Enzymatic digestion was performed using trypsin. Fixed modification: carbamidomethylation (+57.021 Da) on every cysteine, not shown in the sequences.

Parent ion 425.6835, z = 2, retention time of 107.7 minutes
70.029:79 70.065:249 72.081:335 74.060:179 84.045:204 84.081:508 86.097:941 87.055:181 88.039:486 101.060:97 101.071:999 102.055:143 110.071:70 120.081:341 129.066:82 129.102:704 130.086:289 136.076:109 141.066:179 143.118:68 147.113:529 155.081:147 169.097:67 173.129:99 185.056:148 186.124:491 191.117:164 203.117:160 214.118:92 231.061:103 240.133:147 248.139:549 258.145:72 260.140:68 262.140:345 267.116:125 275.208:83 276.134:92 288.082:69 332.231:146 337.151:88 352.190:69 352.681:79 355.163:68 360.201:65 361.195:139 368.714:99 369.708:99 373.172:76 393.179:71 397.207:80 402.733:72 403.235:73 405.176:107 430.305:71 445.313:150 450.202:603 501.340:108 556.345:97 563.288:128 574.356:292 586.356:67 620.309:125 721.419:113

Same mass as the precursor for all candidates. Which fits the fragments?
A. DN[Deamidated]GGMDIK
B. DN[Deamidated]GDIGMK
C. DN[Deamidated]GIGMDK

C (DN[Deamidated]GIGMDK).

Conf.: almost certain
Matched peaks: 147.113 is y1, 262.140 is y2, 393.179 is y3, 450.202 is y4, 563.288 is y5, 620.309 is y6, 231.061 is b2, 288.082 is b3, 129.102 is y1-H2O, 130.086 is y1-NH3, 88.039 is a1, 84.081 is imm(K-NH3), 86.097 is imm(L/I)